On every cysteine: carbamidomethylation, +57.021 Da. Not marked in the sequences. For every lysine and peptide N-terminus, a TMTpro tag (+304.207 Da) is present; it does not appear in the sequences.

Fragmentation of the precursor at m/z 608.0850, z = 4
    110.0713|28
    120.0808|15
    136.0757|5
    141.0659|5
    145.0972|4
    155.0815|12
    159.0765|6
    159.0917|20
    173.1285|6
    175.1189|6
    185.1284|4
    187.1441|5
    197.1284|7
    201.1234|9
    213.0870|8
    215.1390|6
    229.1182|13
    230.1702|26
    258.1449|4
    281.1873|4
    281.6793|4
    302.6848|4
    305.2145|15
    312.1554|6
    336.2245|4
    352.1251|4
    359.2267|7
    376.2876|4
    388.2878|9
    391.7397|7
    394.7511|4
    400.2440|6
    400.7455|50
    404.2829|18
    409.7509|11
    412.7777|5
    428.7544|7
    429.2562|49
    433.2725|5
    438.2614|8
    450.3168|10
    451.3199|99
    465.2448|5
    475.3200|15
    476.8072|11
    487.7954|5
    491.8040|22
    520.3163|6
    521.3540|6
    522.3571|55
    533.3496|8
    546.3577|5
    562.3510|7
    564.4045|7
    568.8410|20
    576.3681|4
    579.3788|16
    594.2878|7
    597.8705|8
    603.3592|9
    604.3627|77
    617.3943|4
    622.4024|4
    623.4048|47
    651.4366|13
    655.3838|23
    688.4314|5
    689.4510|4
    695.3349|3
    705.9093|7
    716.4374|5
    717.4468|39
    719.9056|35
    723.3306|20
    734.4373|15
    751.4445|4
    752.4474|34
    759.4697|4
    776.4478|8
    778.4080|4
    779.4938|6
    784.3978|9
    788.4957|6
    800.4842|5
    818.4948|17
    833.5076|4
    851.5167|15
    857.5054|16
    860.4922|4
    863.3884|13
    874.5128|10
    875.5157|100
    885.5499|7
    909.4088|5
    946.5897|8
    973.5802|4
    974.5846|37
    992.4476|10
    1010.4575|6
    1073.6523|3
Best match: CEEWTIAVPGPPHSLK, probability 99%
Mods: only the fixed ones; Cleavages seen: 13 of 15; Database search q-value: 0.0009; Measured neutral mass: 2428.311 Da
Interpreted peaks: 451.3199: y1, 564.4045: y2, 651.4366: y3, 788.4957: y4, 394.7511: y4²⁺, 885.5499: y5, 491.8040: y6²⁺, 520.3163: y7²⁺, 568.8410: y8²⁺, 465.2448: b1, 594.2878: b2, 723.3306: b3, 909.4088: b4, 1010.4575: b5, 752.4474: y12-NH3²⁺, 992.4476: b5-H2O, 695.3349: a3, 110.0713: H immonium, 159.0917: W immonium, 305.2145: whole tag
Likely interfering peptide: VAEITGVVETAK (3+), giving 475.3200: b2, 522.3571: y2, 604.3627: b3, 623.4048: y3, 717.4468: b4, 818.4948: b5, 851.5167: y5, 875.5157: b6, 974.5846: b7, 1073.6523: b8

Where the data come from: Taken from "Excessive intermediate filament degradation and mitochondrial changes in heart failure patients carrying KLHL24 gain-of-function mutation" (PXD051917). Sample organism: Homo sapiens. The peptides result from digestion with trypsin. MS2 spectra: HCD, acquired on Orbitrap Exploris 480.